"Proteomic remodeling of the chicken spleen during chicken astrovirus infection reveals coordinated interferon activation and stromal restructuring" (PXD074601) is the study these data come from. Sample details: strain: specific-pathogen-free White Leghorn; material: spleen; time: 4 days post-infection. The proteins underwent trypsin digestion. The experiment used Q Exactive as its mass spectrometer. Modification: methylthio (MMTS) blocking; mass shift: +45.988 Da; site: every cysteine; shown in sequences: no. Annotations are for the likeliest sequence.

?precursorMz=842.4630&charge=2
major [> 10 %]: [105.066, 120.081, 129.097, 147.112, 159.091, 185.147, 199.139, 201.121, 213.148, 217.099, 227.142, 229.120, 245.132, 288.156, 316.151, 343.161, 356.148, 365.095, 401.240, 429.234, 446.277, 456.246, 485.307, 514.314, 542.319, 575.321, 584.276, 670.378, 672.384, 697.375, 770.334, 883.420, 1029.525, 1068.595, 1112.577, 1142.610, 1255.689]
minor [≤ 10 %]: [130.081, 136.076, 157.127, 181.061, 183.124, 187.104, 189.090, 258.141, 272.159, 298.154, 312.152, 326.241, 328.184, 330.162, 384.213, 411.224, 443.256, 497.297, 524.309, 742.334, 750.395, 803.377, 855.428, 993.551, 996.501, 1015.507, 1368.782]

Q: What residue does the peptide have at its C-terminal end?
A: Lysine (K)

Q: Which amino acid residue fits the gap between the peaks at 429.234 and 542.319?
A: A difference of 113.085 is observed; it matches leucine or isoleucine (L/I), residue mass 113.084.

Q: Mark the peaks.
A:
m/z 147.112: y1
m/z 446.277: y3
m/z 575.321: y4
m/z 1029.525: y8
m/z 1142.610: y9
m/z 1255.689: y10
m/z 1368.782: y11
m/z 316.151: b3
m/z 429.234: b4
m/z 542.319: b5
m/z 411.224: b4-H2O
m/z 524.309: b5-H2O
m/z 189.090: a2
m/z 288.156: a3
m/z 401.240: a4
m/z 356.148: int PEE
m/z 770.334: int PEEVEW
m/z 159.091: imm W

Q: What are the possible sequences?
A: TDVIILPEEVEWIK, probability 0.99

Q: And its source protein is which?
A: Aminopeptidase (ERAP1, A0A1L1RVF4), residues 577 to 590.

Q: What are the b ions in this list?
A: b3, b4 and b5.

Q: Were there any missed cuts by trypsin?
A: Missed cleavages: none.